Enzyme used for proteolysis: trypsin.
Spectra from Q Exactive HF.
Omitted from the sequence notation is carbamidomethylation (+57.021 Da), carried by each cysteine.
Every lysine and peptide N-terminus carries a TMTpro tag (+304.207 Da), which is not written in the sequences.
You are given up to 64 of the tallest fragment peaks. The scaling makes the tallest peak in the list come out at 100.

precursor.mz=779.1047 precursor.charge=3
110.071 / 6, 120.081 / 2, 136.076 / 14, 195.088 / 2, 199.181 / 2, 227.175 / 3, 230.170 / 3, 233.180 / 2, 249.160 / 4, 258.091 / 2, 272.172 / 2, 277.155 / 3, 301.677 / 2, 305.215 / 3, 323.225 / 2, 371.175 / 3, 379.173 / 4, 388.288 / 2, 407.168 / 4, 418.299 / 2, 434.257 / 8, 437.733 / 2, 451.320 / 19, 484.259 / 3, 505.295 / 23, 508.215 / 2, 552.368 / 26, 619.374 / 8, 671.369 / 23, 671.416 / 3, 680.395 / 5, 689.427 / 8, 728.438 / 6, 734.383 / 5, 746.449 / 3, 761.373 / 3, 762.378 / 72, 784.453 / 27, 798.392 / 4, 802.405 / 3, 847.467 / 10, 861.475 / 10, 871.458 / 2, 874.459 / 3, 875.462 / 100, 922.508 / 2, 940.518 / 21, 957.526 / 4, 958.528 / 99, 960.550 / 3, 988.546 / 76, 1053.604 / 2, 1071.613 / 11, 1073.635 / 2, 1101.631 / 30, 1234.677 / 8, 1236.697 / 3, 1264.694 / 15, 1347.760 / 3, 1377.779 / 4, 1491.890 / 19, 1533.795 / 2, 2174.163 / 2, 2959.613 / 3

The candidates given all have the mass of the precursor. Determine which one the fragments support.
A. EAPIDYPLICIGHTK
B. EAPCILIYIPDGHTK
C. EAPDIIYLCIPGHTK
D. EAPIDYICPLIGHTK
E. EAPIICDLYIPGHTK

Choose B, EAPCILIYIPDGHTK.

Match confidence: 99%
Peak annotations: immonium H 110.071; immonium Y 136.076; int. GH 195.088; int. IL-CO 199.181; int. IL 227.175; int. IY-CO 249.160; int. PC 258.091; int. IY 277.155; whole tag 305.215; int. PCI 371.175; int. PDGH 407.168; b1 434.257; y1 451.320; int. PCIL 484.259; b2 505.295; int. PDGHT 508.215; y2 552.368; y3-H2O 671.416; y3 689.427; y4-H2O 728.438; a4 734.383; y4 746.449; b4 762.378; a5 847.467; y5 861.475; b5 875.462; y6-H2O 940.518; y6 958.528; a6 960.550; b6 988.546; y7-H2O 1053.604; y7 1071.613; a7 1073.635; b7 1101.631; y8 1234.677; a8 1236.697; b8 1264.694; y9 1347.760; b9 1377.779